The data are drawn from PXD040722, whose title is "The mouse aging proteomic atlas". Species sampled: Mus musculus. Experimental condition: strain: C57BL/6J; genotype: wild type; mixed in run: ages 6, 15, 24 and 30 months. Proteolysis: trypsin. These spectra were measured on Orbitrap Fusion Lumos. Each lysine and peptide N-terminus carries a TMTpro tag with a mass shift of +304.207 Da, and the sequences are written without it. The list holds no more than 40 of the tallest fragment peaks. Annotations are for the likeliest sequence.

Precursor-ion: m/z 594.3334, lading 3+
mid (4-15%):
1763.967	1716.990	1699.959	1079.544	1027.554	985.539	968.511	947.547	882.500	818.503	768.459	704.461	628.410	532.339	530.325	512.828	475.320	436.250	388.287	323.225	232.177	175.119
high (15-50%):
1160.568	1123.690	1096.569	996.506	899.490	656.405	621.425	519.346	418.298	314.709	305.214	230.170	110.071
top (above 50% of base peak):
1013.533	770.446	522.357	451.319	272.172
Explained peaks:
- 110.071: Imm-H
- 305.214: cleaved tag
- 418.298: b1
- 451.319: y1
- 519.346: b2
- 522.357: y2
- 621.425: y3
- 628.410: a3
- 656.405: b3
- 704.461: y4-CH4SO
- 768.459: y4
- 770.446: b4
- 818.503: y5-CH4SO
- 882.500: y5
- 899.490: b5
- 947.547: y6-CH4SO
- 985.539: a6
- 996.506: b6-NH3
- 1013.533: b6
- 1096.569: b7-CH4SO
- 1160.568: b7
Peptide candidates: {"LTHNENM[Oxidation]VAK": "99%"}
PTMs: oxidation on M7; Matched intensity: 72%; Bonds covered: 9 of 9; Organism: Mus musculus; Neutral mass: 1779.978 Da; Termini: one end was not made by the enzyme